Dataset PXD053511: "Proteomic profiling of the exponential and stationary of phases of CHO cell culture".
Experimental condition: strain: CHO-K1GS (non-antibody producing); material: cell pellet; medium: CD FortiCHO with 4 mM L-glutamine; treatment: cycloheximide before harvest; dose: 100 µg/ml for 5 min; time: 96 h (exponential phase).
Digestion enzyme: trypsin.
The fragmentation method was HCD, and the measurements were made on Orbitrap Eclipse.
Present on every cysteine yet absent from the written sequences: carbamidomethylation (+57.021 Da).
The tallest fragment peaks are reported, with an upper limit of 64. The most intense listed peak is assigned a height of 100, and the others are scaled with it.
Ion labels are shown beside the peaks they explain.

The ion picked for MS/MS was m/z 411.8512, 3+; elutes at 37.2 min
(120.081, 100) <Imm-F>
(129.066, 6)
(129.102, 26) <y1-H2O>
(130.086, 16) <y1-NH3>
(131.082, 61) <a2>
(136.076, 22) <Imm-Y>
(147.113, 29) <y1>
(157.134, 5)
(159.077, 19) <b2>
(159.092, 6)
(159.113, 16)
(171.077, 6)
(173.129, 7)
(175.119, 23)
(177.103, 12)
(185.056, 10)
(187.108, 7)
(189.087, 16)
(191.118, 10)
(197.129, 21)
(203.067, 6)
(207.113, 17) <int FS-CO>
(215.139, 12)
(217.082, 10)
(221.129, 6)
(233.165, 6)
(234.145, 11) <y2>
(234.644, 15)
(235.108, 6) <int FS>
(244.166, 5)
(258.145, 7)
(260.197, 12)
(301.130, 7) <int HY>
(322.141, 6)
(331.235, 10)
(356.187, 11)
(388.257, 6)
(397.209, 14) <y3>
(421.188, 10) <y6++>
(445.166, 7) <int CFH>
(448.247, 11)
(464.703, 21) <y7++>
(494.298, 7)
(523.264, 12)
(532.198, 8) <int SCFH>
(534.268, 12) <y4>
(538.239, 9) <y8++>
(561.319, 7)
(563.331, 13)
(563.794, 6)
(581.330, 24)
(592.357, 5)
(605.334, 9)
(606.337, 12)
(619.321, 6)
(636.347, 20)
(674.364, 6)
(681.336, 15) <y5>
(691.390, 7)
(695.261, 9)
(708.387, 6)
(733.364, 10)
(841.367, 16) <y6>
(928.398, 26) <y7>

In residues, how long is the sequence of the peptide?
10 residues in total.

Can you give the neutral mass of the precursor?
Computed: 1232.532 Da. Method: (m/z − 1.00728) × 3.

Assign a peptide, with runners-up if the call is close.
{"SAFSCFHYSK": "99%"}

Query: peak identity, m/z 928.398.
The peak at m/z 928.398 is y7: the last 7 residues (SCFHYSK), charge 1+.